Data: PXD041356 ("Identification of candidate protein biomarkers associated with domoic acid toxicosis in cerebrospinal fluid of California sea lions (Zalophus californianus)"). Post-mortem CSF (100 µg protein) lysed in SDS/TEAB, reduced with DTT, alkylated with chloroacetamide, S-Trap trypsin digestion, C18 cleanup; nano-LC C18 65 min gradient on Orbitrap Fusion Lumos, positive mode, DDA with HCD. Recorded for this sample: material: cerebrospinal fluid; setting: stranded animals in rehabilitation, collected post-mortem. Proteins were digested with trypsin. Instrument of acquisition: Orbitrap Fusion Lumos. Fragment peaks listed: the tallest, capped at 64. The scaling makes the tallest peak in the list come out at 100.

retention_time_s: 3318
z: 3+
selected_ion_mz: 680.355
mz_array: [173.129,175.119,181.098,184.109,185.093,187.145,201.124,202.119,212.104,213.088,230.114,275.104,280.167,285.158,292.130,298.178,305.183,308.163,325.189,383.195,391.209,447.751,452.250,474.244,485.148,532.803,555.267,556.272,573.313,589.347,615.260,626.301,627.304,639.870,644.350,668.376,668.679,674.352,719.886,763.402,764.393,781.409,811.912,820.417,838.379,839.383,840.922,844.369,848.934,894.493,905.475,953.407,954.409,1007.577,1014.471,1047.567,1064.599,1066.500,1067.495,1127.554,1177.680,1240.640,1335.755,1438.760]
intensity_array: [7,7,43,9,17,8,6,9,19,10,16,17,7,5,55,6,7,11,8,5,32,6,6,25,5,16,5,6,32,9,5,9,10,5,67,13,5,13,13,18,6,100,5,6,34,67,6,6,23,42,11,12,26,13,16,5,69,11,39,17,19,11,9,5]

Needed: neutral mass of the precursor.
Taking the proton mass 1.00728 off the m/z and then multiplying by 3 gives 2038.043 Da.

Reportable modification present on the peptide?
No modification to report.

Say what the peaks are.
175.119 y1 +R
474.244 y4 +ANN
573.313 y5 +V
644.350 y6 +A
781.409 y7 +H
391.209 y7(2+)
894.493 y8 +I
447.751 y8(2+)
1007.577 y9 +L
1064.599 y10 +G
532.803 y10(2+)
1177.680 y11 +I
589.347 y11(2+)
639.870 y12(2+) +T
1335.755 y13 +G
668.376 y13(2+)
1438.760 y14 +C
719.886 y14(2+)
763.402 y15(2+) +S
820.417 y16(2+) +N
848.934 y17(2+) +G
905.475 y18(2+) +I
230.114 b2 +QT
1047.567 y10-17
811.912 y16-17(2+)
212.104 b2-18
213.088 b2-17
325.189 b3-18
383.195 b4-17
844.369 b9-18
1014.471 b11-18
1127.554 b12-18
1240.640 b13-18
202.119 a2
674.352 prec-18(3+)
285.158 int. IGN

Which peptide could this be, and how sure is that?
1) QTIGNSCGTIGLIHAVANNR [firm, 99%]

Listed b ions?
b2.